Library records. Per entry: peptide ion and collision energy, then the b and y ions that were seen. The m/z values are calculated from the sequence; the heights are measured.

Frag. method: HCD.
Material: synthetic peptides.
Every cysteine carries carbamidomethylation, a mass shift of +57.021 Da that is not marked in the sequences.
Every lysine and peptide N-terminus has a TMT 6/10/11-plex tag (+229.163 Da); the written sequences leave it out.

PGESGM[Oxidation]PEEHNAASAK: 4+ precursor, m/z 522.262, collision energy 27
<pre>
• 267.676; 5% y3++
• 303.195; 3% y4++
• 376.276; 27% y1
• 395.735; 2% y6++
• 447.313; 36% y2
• 528.785; 3% y8++
• 534.345; 100% y3
• 605.382; 54% y4
• 641.833; 22% y10++
• 648.790; 27% b10++
• 676.419; 15% y5
• 705.812; 5% b11++
• 741.330; 7% b12++
• 776.849; 10% b13++
• 790.462; 2% y6
• 820.365; 3% b14++
</pre>

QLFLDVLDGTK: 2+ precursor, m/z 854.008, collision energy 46
<pre>
• 358.229; 100% b1
• 376.276; 20% y1
• 471.313; 48% b2
• 477.323; 6% y2
• 534.345; 40% y3
• 618.381; 29% b3
• 649.372; 8% y4
• 731.465; 7% b4
• 762.456; 7% y5
• 846.492; 38% b5
• 861.524; 5% y6
• 945.561; 4% b6
• 976.551; 2% y7
• 1089.635; 1% y8
• 1173.672; 2% b8
</pre>

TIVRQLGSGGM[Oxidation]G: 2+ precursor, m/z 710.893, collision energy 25
<pre>
• 223.075; 9% y2
• 280.096; 8% y3
• 331.218; 16% b1
• 337.118; 10% y4
• 444.302; 14% b2
• 470.811; 10% b6++
• 481.171; 17% y6
• 542.837; 11% b8++
• 543.370; 11% b3
• 571.348; 7% b9++
• 594.255; 6% y7
• 599.859; 7% b10++
• 673.377; 100% b11++
• 699.471; 10% b4
• 878.415; 6% y9
• 940.614; 9% b6
• 977.483; 10% y10
• 997.636; 4% b7
• 1090.567; 7% y11
</pre>

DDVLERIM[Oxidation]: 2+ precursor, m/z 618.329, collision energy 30
<pre>
• 166.053; 29% y1
• 279.137; 14% y2
• 345.197; 29% b1
• 435.238; 14% y3
• 460.224; 71% b2
• 479.264; 100% b6++
• 535.806; 57% b7++
• 559.292; 29% b3
• 672.377; 29% b4
• 776.433; 29% y6
• 801.419; 29% b5
</pre>

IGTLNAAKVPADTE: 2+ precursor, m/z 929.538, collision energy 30
<pre>
• 249.108; 1% y2
• 343.254; 24% b1
• 364.135; 1% y3
• 400.276; 6% b2
• 501.323; 10% b3
• 532.225; 28% y5
• 614.407; 51% b4
• 631.293; 4% y6
• 663.929; 100% b9++
• 712.456; 2% b10++
• 728.450; 7% b5
• 747.974; 12% b11++
• 799.488; 6% b6
• 805.488; 73% b12++
• 856.011; 9% b13++
• 870.525; 4% b7
• 988.551; 3% y7
• 1059.588; 2% y8
• 1130.625; 1% y9
• 1227.782; 2% b8
• 1244.668; 1% y10
• 1326.851; 3% b9
</pre>